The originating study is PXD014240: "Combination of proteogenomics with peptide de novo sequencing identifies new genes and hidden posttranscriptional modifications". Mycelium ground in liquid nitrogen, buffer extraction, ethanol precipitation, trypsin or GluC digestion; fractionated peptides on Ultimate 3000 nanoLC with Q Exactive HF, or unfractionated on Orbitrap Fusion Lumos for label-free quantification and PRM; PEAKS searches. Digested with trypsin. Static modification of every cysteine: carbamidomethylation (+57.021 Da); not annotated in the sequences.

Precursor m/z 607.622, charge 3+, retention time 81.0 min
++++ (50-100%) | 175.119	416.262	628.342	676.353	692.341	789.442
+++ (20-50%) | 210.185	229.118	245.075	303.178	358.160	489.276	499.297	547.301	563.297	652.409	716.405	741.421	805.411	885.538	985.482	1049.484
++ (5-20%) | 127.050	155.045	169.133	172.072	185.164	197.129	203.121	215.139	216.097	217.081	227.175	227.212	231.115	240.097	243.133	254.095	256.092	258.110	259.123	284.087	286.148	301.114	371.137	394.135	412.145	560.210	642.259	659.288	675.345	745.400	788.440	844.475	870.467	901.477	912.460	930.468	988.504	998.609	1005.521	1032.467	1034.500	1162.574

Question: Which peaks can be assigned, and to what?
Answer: [(175.119, "y1 +R"), (303.178, "y2 +Q"), (416.262, "y3 +L"), (563.297, "y4 +M[Oxidation]"), (692.341, "y5 +E"), (1049.484, "y8 +DEL"), (1162.574, "y9 +L"), (172.072, "b2 +GN"), (301.114, "b3 +E"), (560.210, "b5 +QM"), (659.288, "b6 +V"), (286.148, "y2-NH3"), (499.297, "y4-CH4SO"), (628.342, "y5-CH4SO"), (741.421, "y6-CH4SO"), (870.467, "y7-CH4SO"), (1032.467, "y8-NH3"), (155.045, "b2-NH3"), (284.087, "b3-NH3"), (412.145, "b4-NH3"), (642.259, "b6-NH3"), (358.160, "internal LDE")]

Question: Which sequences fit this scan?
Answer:
1. GNEQMVLDELEM[Oxidation]LQR (prob. 99%)

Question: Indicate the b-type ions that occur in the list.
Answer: b2, b3, b5 and b6.